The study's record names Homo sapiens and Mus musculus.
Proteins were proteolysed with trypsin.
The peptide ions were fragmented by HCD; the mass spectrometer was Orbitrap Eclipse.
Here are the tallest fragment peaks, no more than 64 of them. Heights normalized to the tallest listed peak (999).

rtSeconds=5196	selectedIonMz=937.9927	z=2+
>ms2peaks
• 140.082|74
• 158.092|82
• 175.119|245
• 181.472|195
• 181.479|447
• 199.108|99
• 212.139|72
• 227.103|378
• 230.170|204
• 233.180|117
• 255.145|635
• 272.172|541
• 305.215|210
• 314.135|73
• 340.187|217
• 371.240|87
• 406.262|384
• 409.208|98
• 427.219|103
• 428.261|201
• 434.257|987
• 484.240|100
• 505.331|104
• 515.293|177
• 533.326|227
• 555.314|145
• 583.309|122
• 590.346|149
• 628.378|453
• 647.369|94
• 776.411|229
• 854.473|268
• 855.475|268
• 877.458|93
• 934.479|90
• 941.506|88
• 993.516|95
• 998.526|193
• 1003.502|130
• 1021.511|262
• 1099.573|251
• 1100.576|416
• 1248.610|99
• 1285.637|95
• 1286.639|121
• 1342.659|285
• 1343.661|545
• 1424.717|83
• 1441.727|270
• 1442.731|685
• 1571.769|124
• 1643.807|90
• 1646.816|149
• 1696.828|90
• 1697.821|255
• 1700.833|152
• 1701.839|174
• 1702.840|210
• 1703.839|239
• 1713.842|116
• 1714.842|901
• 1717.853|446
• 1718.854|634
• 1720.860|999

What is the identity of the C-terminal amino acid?
Residue: arginine (R).

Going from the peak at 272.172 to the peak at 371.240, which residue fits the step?
Observed difference: 99.068. Matching residue: valine (V). Residue mass: 99.068.

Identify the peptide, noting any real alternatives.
{"(+304.21)-EVGGETGSPELSGVPR": 0.99}

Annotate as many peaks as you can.
175.119: y1, 272.172: y2, 371.240: y3, 428.261: y4, 515.293: y5, 628.378: y6, 854.473: y8, 941.506: y9, 998.526: y10, 1099.573: y11, 1285.637: y13, 1342.659: y14, 1441.727: y15, 434.257: b1, 533.326: b2, 590.346: b3, 647.369: b4, 776.411: b5, 877.458: b6, 934.479: b7, 1021.511: b8, 158.092: y1-NH3, 255.145: y2-NH3, 1003.502: b8-H2O, 406.262: a1, 505.331: a2, 993.516: a8, 199.108: PE-CO internal, 227.103: PE internal, 314.135: SPE internal, 340.187: PEL internal, 427.219: SPEL internal, 484.240: PELSG internal, 583.309: PELSGV internal, 305.215: whole tag, 855.475: y8 M+1, 1286.639: y13 M+1

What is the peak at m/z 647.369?
The signal at m/z 647.369 is annotated b4: the first 4 residues (EVGG), charge 1+.